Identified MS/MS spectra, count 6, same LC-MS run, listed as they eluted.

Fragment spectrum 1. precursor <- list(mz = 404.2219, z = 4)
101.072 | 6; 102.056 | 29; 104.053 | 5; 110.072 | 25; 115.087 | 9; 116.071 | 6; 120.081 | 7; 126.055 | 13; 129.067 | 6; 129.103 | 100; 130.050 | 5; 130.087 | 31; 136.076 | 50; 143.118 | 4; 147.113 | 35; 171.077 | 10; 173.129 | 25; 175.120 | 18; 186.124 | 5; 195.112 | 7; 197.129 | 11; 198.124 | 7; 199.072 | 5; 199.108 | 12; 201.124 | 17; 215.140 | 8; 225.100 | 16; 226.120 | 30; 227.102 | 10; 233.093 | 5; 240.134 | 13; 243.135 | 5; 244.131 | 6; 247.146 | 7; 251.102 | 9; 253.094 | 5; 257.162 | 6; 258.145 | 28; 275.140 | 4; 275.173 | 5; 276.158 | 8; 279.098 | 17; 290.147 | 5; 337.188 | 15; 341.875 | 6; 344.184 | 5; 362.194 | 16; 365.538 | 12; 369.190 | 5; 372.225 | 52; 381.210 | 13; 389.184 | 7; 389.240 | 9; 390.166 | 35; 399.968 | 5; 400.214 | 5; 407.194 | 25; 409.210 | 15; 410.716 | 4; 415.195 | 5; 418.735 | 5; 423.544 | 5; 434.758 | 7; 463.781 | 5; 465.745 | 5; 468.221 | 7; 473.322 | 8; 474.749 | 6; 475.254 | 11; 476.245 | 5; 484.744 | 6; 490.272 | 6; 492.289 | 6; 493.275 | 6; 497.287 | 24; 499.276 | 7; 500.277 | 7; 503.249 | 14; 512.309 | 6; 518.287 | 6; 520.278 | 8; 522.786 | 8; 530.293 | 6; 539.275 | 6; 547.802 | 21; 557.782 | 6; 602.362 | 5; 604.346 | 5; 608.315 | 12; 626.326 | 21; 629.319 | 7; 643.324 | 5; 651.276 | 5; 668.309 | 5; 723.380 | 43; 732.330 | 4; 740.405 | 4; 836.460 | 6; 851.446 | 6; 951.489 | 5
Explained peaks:
mz,ion
147.113,y1
275.173,y2
372.225,y3
244.131,y4^2
740.405,y6
434.758,y7^2
499.276,y8^2
547.802,y9^2
365.538,y9^3
604.346,y10^2
407.194,b3
520.278,b4
129.103,y1-18
130.087,y1-17
257.162,y2-18
258.145,y2-17
723.380,y6-17
362.194,y6-17^2
490.272,y8-18^2
275.140,b2-17
389.184,b3-18
390.166,b3-17
503.249,b4-17
399.968,p-17^4
369.190,internal-RPD
497.287,internal-KRPD
101.072,Q immonium
102.056,E immonium
136.076,Y immonium
Potential peptides:
* KYDLPEKRPDPQK (very strong, 99%)

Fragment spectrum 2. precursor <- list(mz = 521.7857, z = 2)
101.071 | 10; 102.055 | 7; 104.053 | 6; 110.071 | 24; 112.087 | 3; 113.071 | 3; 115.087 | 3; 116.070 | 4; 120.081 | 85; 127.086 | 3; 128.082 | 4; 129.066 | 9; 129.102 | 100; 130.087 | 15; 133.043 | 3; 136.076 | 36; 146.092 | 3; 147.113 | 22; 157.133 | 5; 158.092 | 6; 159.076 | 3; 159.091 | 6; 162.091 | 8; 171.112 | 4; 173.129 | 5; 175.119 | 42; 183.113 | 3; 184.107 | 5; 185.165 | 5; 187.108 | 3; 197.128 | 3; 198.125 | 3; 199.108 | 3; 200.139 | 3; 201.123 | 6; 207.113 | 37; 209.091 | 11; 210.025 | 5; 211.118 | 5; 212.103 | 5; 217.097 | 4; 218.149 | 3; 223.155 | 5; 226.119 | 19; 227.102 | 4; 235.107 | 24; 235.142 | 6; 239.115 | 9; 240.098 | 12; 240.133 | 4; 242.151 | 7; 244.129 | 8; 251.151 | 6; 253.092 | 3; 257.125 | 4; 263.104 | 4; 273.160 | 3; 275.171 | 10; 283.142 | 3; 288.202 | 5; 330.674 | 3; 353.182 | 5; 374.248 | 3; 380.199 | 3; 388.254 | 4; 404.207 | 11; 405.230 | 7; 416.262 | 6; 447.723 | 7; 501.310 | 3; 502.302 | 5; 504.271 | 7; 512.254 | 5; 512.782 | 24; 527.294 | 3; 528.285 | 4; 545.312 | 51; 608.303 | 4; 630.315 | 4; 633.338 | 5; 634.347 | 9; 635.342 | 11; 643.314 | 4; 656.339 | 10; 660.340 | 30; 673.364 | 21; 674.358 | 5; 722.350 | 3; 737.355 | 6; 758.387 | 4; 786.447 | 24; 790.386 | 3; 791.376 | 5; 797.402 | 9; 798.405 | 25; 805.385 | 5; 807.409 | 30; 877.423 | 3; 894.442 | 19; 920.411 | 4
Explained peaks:
mz,ion
175.119,y1
288.202,y2
416.262,y3
545.312,y4
273.160,y4^2
673.364,y5
786.447,y6
257.125,b2
158.092,y1-17
527.294,y4-18
528.285,y4-17
656.339,y5-17
239.115,b2-18
240.098,b2-17
353.182,b3-17
737.355,b6-18
101.071,a1
512.782,p-18^2
102.055,E immonium
112.087,R-17 immonium
Potential peptides:
* QQLQEQLR (very strong, 99%)
Likely also present: DKYMNIGAK, 2+, precursor 520.27. Ions: y1 147.113, y2 218.149, b2 244.129, y3 275.171, y4 388.254, y5 502.302, y6 633.338

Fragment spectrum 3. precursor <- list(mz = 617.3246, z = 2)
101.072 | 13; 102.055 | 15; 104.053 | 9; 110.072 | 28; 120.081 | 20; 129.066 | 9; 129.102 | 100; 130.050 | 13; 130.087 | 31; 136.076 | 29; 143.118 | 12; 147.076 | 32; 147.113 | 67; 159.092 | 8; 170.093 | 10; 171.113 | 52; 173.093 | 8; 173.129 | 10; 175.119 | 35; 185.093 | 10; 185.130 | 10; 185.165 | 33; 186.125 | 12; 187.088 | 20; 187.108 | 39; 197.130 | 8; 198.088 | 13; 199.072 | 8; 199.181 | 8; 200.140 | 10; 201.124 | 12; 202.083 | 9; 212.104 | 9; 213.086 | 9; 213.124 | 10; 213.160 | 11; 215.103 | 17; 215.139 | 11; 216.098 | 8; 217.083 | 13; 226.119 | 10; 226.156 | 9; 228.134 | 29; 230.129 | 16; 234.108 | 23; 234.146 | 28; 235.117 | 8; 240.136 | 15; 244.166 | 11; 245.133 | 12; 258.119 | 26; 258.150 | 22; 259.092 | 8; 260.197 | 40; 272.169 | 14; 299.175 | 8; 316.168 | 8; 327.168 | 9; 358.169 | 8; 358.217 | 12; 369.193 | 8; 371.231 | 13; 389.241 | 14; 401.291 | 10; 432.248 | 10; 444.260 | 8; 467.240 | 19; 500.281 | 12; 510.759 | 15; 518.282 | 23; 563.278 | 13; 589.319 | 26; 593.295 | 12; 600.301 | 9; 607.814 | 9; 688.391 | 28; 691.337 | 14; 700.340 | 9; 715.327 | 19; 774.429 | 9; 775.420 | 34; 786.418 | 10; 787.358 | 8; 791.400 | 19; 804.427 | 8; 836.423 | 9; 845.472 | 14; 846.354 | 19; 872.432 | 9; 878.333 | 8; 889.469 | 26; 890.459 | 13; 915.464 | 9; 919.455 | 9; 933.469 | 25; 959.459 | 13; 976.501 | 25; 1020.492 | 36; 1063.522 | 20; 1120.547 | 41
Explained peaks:
mz,ion
147.113,y1
260.197,y2
389.241,y3
518.282,y4
688.391,y6
775.420,y7
889.469,y8
976.501,y9
1063.522,y10
1120.547,y11
171.113,b2
129.102,y1-18
130.087,y1-17
371.231,y3-18
872.432,y8-17
959.459,y9-17
240.136,b3-18
327.168,b4-18
143.118,a2
102.055,E immonium
Potential peptides:
* LGSSNSGIEELK (strong, 90%)

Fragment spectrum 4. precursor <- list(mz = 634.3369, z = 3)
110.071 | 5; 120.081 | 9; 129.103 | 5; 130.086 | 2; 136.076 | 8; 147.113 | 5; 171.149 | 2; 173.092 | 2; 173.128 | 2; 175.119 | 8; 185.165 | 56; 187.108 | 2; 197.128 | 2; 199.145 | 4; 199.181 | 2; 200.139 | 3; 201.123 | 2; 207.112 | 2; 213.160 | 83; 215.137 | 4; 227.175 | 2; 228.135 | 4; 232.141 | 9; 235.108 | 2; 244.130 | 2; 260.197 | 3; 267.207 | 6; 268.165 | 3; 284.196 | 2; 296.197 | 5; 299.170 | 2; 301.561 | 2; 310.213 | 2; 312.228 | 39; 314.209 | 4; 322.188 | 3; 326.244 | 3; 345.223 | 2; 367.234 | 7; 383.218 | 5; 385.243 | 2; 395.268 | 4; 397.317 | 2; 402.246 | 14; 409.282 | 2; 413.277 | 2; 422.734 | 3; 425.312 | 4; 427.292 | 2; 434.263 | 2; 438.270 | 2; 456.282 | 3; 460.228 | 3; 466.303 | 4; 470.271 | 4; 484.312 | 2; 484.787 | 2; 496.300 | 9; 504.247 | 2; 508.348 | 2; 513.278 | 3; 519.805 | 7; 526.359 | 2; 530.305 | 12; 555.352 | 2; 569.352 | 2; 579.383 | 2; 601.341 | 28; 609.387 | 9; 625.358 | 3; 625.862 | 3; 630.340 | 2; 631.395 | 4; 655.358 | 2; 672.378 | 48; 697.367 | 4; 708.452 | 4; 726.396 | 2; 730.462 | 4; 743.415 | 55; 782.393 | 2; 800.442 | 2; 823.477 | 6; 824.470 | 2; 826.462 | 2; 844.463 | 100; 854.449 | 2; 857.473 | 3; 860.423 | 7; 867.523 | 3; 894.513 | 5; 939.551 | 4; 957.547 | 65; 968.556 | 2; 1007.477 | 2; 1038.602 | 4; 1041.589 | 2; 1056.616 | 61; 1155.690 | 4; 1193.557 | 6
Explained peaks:
mz,ion
175.119,y1
383.218,y3
496.300,y4
609.387,y5
708.452,y6
823.477,y7
894.513,y8
1041.589,y9
697.367,b6
860.423,b7
1007.477,b8
504.247,b8^2
1193.557,b10
110.071,H immonium
120.081,F immonium
136.076,Y immonium
Potential peptides:
* NTERPVYFADVIIHAR (strong, 90%)
Likely also present: IVVLTAAAQGIGR, 2+, precursor 634.89. Ions: b2 213.160, y2 232.141, b3 312.228, y3 345.223, y4 402.246, b4 425.312, b5 526.359, y5 530.305, y6 601.341, y7 672.378, y8 743.415, y9 844.463, y10 957.547, y11 1056.616, y12 1155.690

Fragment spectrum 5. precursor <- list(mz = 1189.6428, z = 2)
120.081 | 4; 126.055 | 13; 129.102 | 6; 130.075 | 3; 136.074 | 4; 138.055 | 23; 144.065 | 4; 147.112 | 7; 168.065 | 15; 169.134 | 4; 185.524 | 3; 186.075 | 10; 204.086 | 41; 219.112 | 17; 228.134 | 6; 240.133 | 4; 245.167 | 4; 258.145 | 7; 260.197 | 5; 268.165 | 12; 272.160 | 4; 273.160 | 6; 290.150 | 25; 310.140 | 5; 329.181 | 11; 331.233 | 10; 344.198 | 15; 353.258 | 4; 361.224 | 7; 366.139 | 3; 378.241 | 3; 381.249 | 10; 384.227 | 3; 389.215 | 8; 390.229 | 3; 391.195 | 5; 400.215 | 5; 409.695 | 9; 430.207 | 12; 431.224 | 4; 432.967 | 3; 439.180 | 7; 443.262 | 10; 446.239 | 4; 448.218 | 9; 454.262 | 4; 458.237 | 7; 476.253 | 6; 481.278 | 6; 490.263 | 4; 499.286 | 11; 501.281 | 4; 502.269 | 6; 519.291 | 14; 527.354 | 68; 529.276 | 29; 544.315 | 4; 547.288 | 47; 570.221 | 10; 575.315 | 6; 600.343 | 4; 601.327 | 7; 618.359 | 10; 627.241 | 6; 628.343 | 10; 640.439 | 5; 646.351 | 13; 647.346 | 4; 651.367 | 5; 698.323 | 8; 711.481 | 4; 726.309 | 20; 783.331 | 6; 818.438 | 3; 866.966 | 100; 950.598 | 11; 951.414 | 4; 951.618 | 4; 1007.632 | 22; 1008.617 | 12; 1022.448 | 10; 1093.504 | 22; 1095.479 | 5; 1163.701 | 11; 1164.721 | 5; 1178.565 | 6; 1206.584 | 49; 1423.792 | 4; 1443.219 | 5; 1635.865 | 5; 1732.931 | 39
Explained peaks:
mz,ion
147.112,y1
260.197,y2
331.233,y3
527.354,y5
640.439,y6
711.481,y7
950.598,y10
1007.632,y11
1163.701,y13
1423.792,y15
1635.865,y17
818.438,y17^2
1732.931,y18
866.966,y18^2
219.112,b2
290.150,b3
389.215,b4
490.263,b5
547.288,b6
646.351,b7
129.102,y1-18
529.276,b6-18
628.343,b7-18
361.224,a4
519.291,a6
618.359,a7
240.133,internal-PAA
258.145,internal-VTG
268.165,internal-PVA
272.160,internal-AVT
310.140,internal-PPD
329.181,internal-AVTG
381.249,internal-AIPV
439.180,internal-PPDE
570.221,internal-PPDEM
627.241,internal-PPDEMG
120.081,F immonium
Potential peptides:
* AFAVTGVPPDEMGVGPAAAIPVALK (very strong, 99%)

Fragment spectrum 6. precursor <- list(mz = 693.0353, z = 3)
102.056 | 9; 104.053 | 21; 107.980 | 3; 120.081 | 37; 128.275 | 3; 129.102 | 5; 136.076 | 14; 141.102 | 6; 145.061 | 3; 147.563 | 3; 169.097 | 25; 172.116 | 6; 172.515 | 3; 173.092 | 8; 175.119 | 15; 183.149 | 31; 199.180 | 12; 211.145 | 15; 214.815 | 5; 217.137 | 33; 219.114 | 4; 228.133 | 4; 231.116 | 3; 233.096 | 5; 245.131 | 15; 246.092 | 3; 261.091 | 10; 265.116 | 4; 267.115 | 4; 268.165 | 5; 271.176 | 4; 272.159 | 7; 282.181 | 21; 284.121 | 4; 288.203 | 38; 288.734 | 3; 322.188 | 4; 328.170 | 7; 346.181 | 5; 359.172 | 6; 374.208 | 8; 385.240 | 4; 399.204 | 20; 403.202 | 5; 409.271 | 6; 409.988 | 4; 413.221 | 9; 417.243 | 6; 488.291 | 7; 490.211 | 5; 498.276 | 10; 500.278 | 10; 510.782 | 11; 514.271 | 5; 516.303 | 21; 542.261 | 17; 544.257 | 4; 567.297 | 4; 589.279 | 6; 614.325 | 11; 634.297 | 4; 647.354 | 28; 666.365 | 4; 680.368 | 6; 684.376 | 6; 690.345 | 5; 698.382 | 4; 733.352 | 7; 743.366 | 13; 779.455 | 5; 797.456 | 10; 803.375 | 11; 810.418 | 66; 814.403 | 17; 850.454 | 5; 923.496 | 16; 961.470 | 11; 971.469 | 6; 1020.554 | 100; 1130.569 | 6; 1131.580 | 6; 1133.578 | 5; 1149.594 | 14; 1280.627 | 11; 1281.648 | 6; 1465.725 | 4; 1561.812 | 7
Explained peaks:
mz,ion
175.119,y1
288.203,y2
417.243,y3
647.354,y5
810.418,y6
923.496,y7
1020.554,y8
510.782,y8^2
1149.594,y9
1280.627,y10
245.131,b2
346.181,b3
684.376,b7
797.456,b8
271.176,y2-17
1131.580,y9-18
328.170,b3-18
399.204,b4-18
498.276,b5-18
666.365,b7-18
779.455,b8-18
217.137,a2
141.102,internal-PA-28
169.097,internal-PA
173.092,internal-TA
183.149,internal-PI-28
211.145,internal-PI
231.116,internal-MV
233.096,internal-ME-28
261.091,internal-ME
268.165,internal-AVP
272.159,internal-TAV
282.181,internal-PAL
374.208,internal-PIY
413.221,internal-PALM
542.261,internal-PALME
102.056,E immonium
104.053,M immonium
136.076,Y immonium
Potential peptides:
* MLTAVPALMEPIYMVEIR (very strong, 99%)

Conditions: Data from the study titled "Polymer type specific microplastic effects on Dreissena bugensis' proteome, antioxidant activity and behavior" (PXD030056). The sample was obtained from Dreissena rostriformis bugensis. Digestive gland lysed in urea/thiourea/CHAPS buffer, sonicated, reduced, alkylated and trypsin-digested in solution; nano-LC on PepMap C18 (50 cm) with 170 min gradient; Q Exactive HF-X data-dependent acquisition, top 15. Recorded for this sample: material: digestive gland. The digesting enzyme was trypsin. For these measurements the instrument was Q Exactive HF-X.